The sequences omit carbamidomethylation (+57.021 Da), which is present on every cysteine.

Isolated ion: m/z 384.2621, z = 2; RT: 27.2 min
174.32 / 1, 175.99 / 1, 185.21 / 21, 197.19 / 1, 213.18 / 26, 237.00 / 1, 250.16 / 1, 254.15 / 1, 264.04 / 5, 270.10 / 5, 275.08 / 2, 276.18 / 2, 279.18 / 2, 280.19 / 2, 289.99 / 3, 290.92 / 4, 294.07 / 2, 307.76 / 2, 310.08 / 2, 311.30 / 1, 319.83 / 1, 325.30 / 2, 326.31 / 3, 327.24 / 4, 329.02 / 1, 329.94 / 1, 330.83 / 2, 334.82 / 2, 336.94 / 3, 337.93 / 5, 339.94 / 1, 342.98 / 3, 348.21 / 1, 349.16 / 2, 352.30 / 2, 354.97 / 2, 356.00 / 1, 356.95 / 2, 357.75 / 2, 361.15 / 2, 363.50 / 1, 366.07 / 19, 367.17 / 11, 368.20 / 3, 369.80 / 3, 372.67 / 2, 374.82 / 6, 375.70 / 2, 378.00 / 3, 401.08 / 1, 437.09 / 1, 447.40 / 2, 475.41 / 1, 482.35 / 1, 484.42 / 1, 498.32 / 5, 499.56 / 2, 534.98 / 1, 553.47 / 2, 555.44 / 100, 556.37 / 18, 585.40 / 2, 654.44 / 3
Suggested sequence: IVGPLLR
P(correct): 0.85
Mods: none
Formula: C36H66N10O8
Theoretical neutral mass: 766.5065 Da
Precursor error: +4.1 ppm
Matched intensity: 55%
Backbone bonds with an ion: 3 of 6
Identified fragments: 185.21 -> a2, 213.18 -> b2, 349.16 -> b4-18, 498.32 -> y4, 555.44 -> y5, 556.37 -> y5 isotope, 654.44 -> y6

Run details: The specimen is from Trypanosoma brucei. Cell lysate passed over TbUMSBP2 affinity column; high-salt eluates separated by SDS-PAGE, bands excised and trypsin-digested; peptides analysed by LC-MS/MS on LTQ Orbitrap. Experimental condition: material: cell lysate; treatment: affinity pull-down with TbUMSBP2 bait; extract: high-salt eluate, SDS-PAGE gel band, tryptic digest. The digest was prepared with trypsin. MS/MS on LTQ Orbitrap, fragmentation by CID. Fragment m/z values are accurate only to about 0.5.